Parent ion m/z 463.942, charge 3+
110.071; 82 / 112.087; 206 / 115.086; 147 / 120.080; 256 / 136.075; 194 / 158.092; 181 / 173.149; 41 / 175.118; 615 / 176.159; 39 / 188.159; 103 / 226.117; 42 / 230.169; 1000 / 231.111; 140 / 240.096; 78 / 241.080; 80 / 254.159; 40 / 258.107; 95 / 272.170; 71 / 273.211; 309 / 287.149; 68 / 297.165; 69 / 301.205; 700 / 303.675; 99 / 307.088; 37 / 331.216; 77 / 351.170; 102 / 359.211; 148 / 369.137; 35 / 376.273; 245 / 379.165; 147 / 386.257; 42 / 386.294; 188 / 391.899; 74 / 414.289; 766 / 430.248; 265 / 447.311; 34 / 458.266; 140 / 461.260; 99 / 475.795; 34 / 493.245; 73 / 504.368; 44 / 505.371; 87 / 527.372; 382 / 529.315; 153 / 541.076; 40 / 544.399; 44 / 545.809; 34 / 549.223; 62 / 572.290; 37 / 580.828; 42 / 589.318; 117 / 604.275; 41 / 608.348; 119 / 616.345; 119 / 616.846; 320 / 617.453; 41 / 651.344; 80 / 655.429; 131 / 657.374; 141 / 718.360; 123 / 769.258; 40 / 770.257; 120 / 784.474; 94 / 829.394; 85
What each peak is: 175.118 y1 +R; 331.216 y2 +R; 303.675 y4(2+) +QF; 301.205 b1 +[TMT6plex]-A; 414.289 b2 +L; 527.372 b3 +L; 655.429 b4 +Q; 784.474 b5 +E; 608.348 b8(2+) +QFR; 158.092 y1-NH3; 461.260 y3-NH3; 589.318 y4-NH3; 718.360 y5-NH3; 273.211 a1; 386.294 a2; 458.266 parent-NH3(3+); 240.096 internal QE-H2O; 258.107 internal QE; 112.087 R-NH3 immonium; 120.080 F immonium; 230.169 cleaved tag
First choice: [TMT6plex]-ALLQEQFRR (confidence 0.99)
Mods: a TMT 6/10/11-plex tag on the N-terminus | Calculated monoisotopic mass: 1388.8091 Da | Cleavages seen: 7 of 8 | Precursor neutral mass: 1388.804 Da

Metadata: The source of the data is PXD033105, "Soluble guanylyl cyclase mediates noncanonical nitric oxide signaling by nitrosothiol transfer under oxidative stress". Organisms in this study: Mus musculus and Rattus norvegicus. The protease used was trypsin. Spectra were acquired on Q Exactive HF.